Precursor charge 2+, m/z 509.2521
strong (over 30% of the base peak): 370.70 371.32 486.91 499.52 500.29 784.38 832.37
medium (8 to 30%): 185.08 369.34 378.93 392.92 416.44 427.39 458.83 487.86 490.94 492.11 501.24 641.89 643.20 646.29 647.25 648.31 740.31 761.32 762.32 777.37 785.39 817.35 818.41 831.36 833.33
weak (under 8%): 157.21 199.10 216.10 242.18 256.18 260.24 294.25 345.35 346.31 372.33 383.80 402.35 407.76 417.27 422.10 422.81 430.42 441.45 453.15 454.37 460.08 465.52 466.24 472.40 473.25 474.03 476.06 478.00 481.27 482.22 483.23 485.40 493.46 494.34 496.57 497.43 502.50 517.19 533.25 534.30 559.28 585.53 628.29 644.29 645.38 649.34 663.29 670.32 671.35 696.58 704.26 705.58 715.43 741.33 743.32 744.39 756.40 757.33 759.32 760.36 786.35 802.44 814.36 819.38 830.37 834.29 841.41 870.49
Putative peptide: SPSVNSANNK [fairly high]
Modifications: none
Mass error: +0.9 ppm
Cleavages seen: 5 of 9
Protein match: Mediator of RNA polymerase II transcription subunit 1 (CGI_10017806, K1PRJ6)
Taxon: Magallana gigas
Stretches of unproven order: S1-P2, S3-V4, S6-A7, N9-K10
Assignments: 371.32 b4, 647.25 y6, 643.20 b7, 833.33 y8, 185.08 b2, 740.31 b8-17, 648.31 y6+i, 741.33 b8-17+i, 834.29 y8+i, 757.33 b8, 644.29 b7+i, 372.33 b4+i, 533.25 y5

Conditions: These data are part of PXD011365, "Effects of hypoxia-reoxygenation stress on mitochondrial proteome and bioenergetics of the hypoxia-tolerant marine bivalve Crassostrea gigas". The sample is from Magallana gigas. The study asks how hypoxia-reoxygenation stress changes mitochondrial function and the mitochondrial proteome and phosphoproteome of the hypoxia-tolerant Pacific oyster. Gill mitochondria from oysters exposed to normoxia (control), 24 h hypoxia, or hypoxia followed by 1 h reoxygenation were analysed. Total mitochondrial proteome (n=3 per condition) and phosphoprotein-enriched fractions (n=5 per condition) were measured. Recorded for this sample: material: gill mitochondria; extract: phosphoprotein-enriched mitochondrial proteins. Proteins were subjected to digestion with trypsin. Fragments were measured at unit resolution, so match them within 0.5 m/z.